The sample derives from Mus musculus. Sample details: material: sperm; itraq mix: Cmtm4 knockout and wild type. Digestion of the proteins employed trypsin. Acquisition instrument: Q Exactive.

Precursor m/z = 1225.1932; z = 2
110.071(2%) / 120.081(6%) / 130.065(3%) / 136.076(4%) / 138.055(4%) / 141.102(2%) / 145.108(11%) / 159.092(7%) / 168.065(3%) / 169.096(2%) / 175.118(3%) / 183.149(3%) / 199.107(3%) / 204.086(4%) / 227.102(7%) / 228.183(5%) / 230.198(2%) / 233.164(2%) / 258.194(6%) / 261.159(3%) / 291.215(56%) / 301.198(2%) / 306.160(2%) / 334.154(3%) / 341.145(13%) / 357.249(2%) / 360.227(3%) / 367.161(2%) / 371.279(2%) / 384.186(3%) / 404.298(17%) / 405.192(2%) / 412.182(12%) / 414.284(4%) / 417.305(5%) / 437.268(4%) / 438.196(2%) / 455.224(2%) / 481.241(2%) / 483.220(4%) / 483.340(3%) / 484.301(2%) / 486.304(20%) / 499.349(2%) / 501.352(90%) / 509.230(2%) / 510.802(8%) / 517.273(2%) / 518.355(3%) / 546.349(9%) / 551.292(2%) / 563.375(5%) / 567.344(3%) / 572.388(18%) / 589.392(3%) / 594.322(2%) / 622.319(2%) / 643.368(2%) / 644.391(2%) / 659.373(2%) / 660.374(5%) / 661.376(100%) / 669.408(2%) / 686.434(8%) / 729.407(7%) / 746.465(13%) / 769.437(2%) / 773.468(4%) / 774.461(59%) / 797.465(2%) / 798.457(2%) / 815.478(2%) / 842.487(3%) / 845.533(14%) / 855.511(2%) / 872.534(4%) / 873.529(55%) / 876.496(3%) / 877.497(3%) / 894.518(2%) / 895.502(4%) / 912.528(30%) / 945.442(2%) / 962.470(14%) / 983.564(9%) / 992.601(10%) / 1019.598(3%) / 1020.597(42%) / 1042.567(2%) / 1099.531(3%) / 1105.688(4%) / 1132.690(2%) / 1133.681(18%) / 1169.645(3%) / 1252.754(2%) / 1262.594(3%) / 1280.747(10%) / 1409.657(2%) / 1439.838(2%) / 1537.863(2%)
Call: (itraq4)-K(itraq4)EDLVFIFWAPENAPLK(itraq4)
Conf.: confident
Modifications: an iTRAQ 4-plex tag on the N-terminus, an iTRAQ 4-plex tag on K1 and an iTRAQ 4-plex tag on K17; Formula: C110[13C]9H181N24[15N]3O28; Calculated mass: 2448.3782 Da; Precursor mass error: -2.6 ppm; Matched intensity: 78%; Protein match: Cofilin-1 (Cfl1, P18760); Position in protein: 96-112
Fragment annotation:
120.081 F immonium
141.102 internal AP-28
145.108 tag ion
159.092 W immonium
169.096 internal AP
199.107 internal PE-28
227.102 internal PE
233.164 internal FI-28
261.159 internal FI
291.215 y1
306.160 internal FW-28
334.154 internal FW
341.145 internal PEN
360.227 internal LVF
404.298 y2
405.192 internal FWA
412.182 internal APEN
417.305 b1
483.340 y3-18
501.352 y3
518.355 a2
546.349 b2
572.388 y4
622.319 internal PENAPL
643.368 b3-18
661.376 b3
669.408 y5-17
686.434 y5
746.465 a4
769.437 b10^2
774.461 b4
797.465 y6-18
815.478 y6
845.533 a5
855.511 b5-18
873.529 b5
894.518 y7-18
895.502 y7-17
912.528 y7
983.564 y8
992.601 a6
1020.597 b6
1105.688 a7
1133.681 b7
1169.645 y9
1252.754 a8
1280.747 b8
1537.863 b10